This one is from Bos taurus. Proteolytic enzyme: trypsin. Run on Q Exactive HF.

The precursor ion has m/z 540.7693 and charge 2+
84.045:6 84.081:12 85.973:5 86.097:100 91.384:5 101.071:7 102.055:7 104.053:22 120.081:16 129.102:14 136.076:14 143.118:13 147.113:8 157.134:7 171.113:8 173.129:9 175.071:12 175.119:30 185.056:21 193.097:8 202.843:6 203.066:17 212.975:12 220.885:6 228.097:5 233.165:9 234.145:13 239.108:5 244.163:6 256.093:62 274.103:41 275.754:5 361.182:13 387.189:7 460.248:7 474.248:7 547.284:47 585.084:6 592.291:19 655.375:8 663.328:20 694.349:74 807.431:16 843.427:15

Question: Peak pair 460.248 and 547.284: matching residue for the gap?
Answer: Subtraction gives 87.036, which matches the residue mass of serine (S) (87.032).

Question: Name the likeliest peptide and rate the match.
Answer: DSALFSVADR
Certainty: 99%

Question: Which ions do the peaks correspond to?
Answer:
86.097 immonium L/I
120.081 immonium F
143.118 int(VA-CO)
171.113 int(VA)
175.071 a2
175.119 y1
185.056 b2-H2O
203.066 b2
256.093 b3-H2O
274.103 b3
361.182 y3
387.189 b4
460.248 y4
474.248 y9-H2O 2+
547.284 y5
694.349 y6
807.431 y7